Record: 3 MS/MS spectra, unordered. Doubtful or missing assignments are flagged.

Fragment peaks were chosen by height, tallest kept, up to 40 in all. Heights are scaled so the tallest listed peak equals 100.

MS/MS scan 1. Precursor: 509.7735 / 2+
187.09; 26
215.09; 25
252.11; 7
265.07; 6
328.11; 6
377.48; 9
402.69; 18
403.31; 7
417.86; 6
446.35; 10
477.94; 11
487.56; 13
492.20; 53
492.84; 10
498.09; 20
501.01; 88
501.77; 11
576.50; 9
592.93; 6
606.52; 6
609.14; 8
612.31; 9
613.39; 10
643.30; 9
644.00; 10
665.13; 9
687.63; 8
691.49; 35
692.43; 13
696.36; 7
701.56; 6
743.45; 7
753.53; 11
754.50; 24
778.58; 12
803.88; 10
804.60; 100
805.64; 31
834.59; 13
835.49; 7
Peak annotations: none
Sequence: unassigned

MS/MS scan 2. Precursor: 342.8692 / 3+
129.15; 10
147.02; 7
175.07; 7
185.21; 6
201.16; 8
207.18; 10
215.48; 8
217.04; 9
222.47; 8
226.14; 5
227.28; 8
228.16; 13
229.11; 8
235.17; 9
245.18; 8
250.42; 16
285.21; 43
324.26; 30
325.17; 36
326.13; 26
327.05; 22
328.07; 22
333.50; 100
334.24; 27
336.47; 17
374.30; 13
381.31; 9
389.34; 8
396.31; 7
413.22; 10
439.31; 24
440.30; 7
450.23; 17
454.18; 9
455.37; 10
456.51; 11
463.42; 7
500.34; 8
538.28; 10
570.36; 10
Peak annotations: none
Sequence: unidentified

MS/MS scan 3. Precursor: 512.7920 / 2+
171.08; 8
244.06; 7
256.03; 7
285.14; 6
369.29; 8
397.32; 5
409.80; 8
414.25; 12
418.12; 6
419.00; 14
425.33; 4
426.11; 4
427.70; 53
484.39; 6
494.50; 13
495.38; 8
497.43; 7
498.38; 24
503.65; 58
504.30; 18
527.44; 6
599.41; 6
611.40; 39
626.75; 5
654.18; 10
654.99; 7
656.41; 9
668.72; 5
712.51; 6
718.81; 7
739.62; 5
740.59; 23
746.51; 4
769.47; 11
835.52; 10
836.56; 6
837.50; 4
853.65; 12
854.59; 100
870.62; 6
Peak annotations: none
Sequence: not identified

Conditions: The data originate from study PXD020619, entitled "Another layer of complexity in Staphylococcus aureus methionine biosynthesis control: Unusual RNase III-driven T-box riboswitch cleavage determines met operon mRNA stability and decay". Derived from Staphylococcus aureus subsp. aureus str. Newman. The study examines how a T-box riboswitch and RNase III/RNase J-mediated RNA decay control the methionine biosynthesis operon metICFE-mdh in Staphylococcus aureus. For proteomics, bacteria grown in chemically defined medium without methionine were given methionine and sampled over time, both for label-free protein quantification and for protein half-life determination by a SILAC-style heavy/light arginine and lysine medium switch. The peptides come from proteins digested with trypsin. Fragments were measured at unit resolution, so match them within 0.5 m/z.